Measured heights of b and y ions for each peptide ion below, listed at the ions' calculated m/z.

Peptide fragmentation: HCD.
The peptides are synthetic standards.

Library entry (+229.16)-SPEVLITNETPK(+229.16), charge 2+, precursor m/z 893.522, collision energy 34
317.202 549 b1+
376.276 120 y1+
473.328 999 y2+
543.298 300 b3+
574.376 250 y3+
642.366 340 b4+
703.419 90 y4+
735.424 40 y11++
755.450 410 b5+
817.462 140 y5+
868.534 260 b6+
918.509 360 y6+
969.582 70 b7+
1031.593 140 y7+
1083.625 50 b8+
1144.677 110 y8+
1212.667 120 b9+
1243.746 30 y9+
1313.715 120 b10+
1469.841 100 y11+

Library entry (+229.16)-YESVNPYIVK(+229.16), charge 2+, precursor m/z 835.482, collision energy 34
376.276 689 y1+
393.234 270 b1+
475.344 509 y2+
522.276 390 b2+
588.428 220 y3+
609.308 390 b3+
708.377 440 b4+
751.492 80 y4+
822.419 999 b5+
848.544 859 y5+
919.472 50 b6+
962.587 360 y6+
1061.656 80 y7+
1082.536 210 b7+
1148.688 150 y8+
1195.620 200 b8+
1277.730 130 y9+
1294.688 160 b9+

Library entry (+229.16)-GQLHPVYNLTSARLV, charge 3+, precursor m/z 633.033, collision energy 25
231.170 10 y2+
333.200 480 b4++
381.727 100 b5++
387.271 20 y3+
415.250 20 b2+
431.261 649 b6++
458.309 40 y4+
512.792 270 b7++
518.793 20 y9++
528.334 150 b3+
545.341 100 y5+
569.814 250 b8++
616.854 999 y11++
626.356 310 b9++
646.388 360 y6+
665.393 779 b4+
676.880 60 b10++
685.383 20 y12++
720.396 10 b11++
759.472 90 y7+
873.515 150 y8+
1036.579 310 y9+
1135.647 40 y10+
1232.700 130 y11+

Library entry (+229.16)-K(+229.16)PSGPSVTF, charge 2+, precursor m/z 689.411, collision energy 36
166.086 80 y1+
267.134 120 y2+
414.771 210 b4++
463.297 50 b5++
506.813 999 b6++
550.287 20 y5+
556.347 509 b7++
587.428 400 b1+
606.871 350 b8++
684.481 10 b2+
771.513 40 b3+
791.393 180 y8+
828.534 80 b4+
925.587 20 b5+
1012.619 130 b6+
1111.688 70 b7+
1212.735 10 b8+

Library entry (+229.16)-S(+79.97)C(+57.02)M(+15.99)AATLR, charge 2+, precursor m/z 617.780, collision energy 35
175.119 999 y1+
288.203 180 y2+
389.251 140 y3+
397.169 330 b1+
460.288 170 y4+
531.325 230 y5+
557.199 40 b2+
678.360 20 y6+
704.235 40 b3+
775.272 50 b4+
838.391 60 y7+
846.309 40 b5+

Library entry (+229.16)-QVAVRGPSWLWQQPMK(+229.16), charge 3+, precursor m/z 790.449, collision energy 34
302.688 110 y3++
358.229 180 b1+
376.276 410 y1+
392.256 50 b5++
420.766 30 b6++
457.297 90 b2+
507.316 110 y2+
512.809 30 b8++
528.334 50 b3+
604.369 999 y3+
605.848 160 b9++
627.403 80 b4+
662.390 310 b10++
732.428 160 y4+
755.430 230 b11++
783.504 40 b5+
819.459 360 b12++
860.486 130 y5+
883.489 320 b13++
957.024 50 y14++
1006.559 260 y15++
1046.565 90 y6+
1323.773 30 b10+
1637.911 30 b12+

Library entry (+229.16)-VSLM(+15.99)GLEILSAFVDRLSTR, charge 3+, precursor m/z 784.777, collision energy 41
175.119 669 y1+
276.167 90 y2+
316.696 999 y5++
329.239 599 b1+
363.199 160 y3+
416.271 519 b2+
476.283 330 y4+
497.277 110 y8++
529.355 519 b3+
532.796 140 y9++
576.312 80 y10++
632.384 430 y5+
632.854 90 y11++
676.390 140 b4+
689.396 220 y12++
733.412 380 b5+
838.970 180 y15++
846.479 100 y7+
975.538 280 b7+
993.548 60 y8+

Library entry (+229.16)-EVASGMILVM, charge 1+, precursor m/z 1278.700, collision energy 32
359.213 190 b1+
458.281 200 b2+
529.318 250 b3+
616.350 210 b4+
673.372 370 b5+
804.412 999 b6+
917.496 999 b7+
1030.580 899 b8+
1129.649 390 b9+

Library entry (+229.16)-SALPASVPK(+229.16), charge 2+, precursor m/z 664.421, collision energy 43
317.202 290 b1+
376.276 100 y1+
388.239 669 b2+
473.328 999 y2+
501.323 380 b3+
572.397 30 y3+
598.376 20 b4+
659.429 30 y4+
669.413 50 b5+
730.466 10 y5+
756.445 90 b6+
827.519 100 y6+
855.514 30 b7+

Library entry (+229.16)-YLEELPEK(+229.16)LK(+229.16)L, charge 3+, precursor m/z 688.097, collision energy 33
393.234 420 b1+
480.355 470 y4++
489.360 220 y2+
506.318 210 b2+
593.402 999 y6++
602.444 180 y3+
635.360 290 b3+
649.944 609 y7++
714.466 340 y8++
730.924 270 b8++
764.403 440 b4+
778.987 370 y9++
787.466 180 b9++
835.529 519 y10++
877.487 400 b5+
959.702 40 y4+
1103.582 100 b7+
1185.797 150 y6+

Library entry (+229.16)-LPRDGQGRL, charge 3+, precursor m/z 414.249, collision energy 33
132.102 90 y1+
288.203 20 y2+
298.708 270 b3++
343.254 999 b1+
345.224 310 y3+
356.221 410 b4++
384.732 80 b5++
401.220 10 y7++
440.307 20 b2+
448.761 210 b6++
449.746 380 y8++
473.283 130 y4+
477.272 370 b7++
530.305 420 y5+
645.331 210 y6+

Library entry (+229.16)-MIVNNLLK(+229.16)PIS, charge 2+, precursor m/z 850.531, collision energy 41
219.134 20 y2+
316.187 40 y3+
361.211 999 b1+
474.295 769 b2+
573.363 420 b3+
673.445 270 y4+
687.406 390 b4+
692.941 300 b8++
786.529 80 y5+
798.010 20 b10++
801.449 829 b5+
899.613 40 y6+
914.533 539 b6+
1027.617 330 b7+
1127.699 40 y8+
1226.767 70 y9+

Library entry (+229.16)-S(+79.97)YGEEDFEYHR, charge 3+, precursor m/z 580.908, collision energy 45
156.593 80 y2++
175.119 999 y1+
238.124 40 y3++
312.178 380 y2+
397.169 280 b1+
475.241 689 y3+
560.232 60 b2+
604.284 430 y4+
617.253 290 b3+
746.296 150 b4+
751.352 230 y5+
866.379 100 y6+
990.365 30 b6+
995.422 30 y7+